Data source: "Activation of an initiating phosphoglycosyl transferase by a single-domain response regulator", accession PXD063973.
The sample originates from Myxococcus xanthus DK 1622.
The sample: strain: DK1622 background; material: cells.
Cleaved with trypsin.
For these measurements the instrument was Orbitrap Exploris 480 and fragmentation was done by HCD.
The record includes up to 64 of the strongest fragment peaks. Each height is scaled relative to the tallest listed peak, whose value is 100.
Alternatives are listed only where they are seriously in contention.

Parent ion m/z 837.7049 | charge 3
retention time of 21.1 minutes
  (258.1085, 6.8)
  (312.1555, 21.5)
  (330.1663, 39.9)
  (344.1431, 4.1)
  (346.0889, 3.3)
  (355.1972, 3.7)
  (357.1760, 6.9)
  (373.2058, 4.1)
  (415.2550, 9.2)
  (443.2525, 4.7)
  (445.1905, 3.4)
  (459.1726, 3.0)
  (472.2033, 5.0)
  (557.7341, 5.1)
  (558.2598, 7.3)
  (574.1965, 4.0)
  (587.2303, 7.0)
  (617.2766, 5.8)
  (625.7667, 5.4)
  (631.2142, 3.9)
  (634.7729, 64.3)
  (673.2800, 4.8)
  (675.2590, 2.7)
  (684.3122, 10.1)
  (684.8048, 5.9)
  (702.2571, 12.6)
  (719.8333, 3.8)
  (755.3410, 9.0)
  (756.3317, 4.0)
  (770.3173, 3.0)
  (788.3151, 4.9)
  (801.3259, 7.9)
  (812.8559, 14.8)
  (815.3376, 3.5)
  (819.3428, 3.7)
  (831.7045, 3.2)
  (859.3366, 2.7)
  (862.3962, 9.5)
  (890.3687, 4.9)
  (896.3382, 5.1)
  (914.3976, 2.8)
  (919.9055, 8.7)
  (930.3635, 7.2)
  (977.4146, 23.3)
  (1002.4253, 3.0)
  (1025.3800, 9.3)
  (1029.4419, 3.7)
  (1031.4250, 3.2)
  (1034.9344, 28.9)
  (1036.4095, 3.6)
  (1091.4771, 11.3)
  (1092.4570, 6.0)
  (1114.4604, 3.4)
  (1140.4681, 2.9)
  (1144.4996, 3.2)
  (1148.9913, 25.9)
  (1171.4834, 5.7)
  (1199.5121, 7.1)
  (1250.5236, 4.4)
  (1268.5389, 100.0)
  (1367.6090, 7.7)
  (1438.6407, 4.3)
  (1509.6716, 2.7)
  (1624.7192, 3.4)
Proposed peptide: LTDLDDDVDAAVPGHSASDEDEPK
ID confidence: almost certain, 99%
Modified residues: none; Molecular formula: C103H159N27O46; Theoretical neutral mass: 2510.0933 Da; Error: -0.2 ppm; Share of listed intensity explained: 82%; Backbone bonds with an ion: 18 of 23; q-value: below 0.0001; Protein match: Response regulator (MXAN_4232, Q1D4L6); Measured neutral mass: 2510.093 Da; Residues whose order the peaks leave open: S18-D19, E20-D21, E22-K24
Assignments:
  (258.1085, 6.8) <int DAA>
  (312.1555, 21.5) <b3-18>
  (330.1663, 39.9) <b3>
  (344.1431, 4.1) <int DLD>
  (346.0889, 3.3) <int DDD>
  (355.1972, 3.7) <y3-18>
  (357.1760, 6.9) <int VDAA>
  (373.2058, 4.1) <y3>
  (415.2550, 9.2) <a4>
  (443.2525, 4.7) <b4>
  (445.1905, 3.4) <int TDLD>
  (459.1726, 3.0) <int DLDD>
  (472.2033, 5.0) <unknown>
  (557.7341, 5.1) <y10^2>
  (558.2598, 7.3) <unknown>
  (574.1965, 4.0) <unknown>
  (587.2303, 7.0) <unknown>
  (617.2766, 5.8) <y5>
  (625.7667, 5.4) <y12-18^2>
  (631.2142, 3.9) <unknown>
  (634.7729, 64.3) <y12^2>
  (673.2800, 4.8) <unknown>
  (675.2590, 2.7) <unknown>
  (684.3122, 10.1) <y13^2>
  (684.8048, 5.9) <unknown>
  (702.2571, 12.6) <unknown>
  (719.8333, 3.8) <y14^2>
  (755.3410, 9.0) <y15^2>
  (756.3317, 4.0) <unknown>
  (770.3173, 3.0) <b7-18>
  (788.3151, 4.9) <unknown>
  (801.3259, 7.9) <y7-18>
  (812.8559, 14.8) <y16^2>
  (815.3376, 3.5) <unknown>
  (819.3428, 3.7) <y7>
  (831.7045, 3.2) <p-18^3>
  (859.3366, 2.7) <unknown>
  (862.3962, 9.5) <y17^2>
  (890.3687, 4.9) <y8>
  (896.3382, 5.1) <unknown>
  (914.3976, 2.8) <unknown>
  (919.9055, 8.7) <y18^2>
  (930.3635, 7.2) <unknown>
  (977.4146, 23.3) <y9>
  (1002.4253, 3.0) <b9>
  (1025.3800, 9.3) <unknown>
  (1029.4419, 3.7) <unknown>
  (1031.4250, 3.2) <unknown>
  (1034.9344, 28.9) <y20^2>
  (1036.4095, 3.6) <unknown>
  (1091.4771, 11.3) <y21^2>
  (1092.4570, 6.0) <unknown>
  (1114.4604, 3.4) <y10>
  (1140.4681, 2.9) <y22-17^2>
  (1144.4996, 3.2) <b11>
  (1148.9913, 25.9) <y22^2>
  (1171.4834, 5.7) <y11>
  (1199.5121, 7.1) <y23^2>
  (1250.5236, 4.4) <y12-18>
  (1268.5389, 100.0) <y12>
  (1367.6090, 7.7) <y13>
  (1438.6407, 4.3) <y14>
  (1509.6716, 2.7) <y15>
  (1624.7192, 3.4) <y16>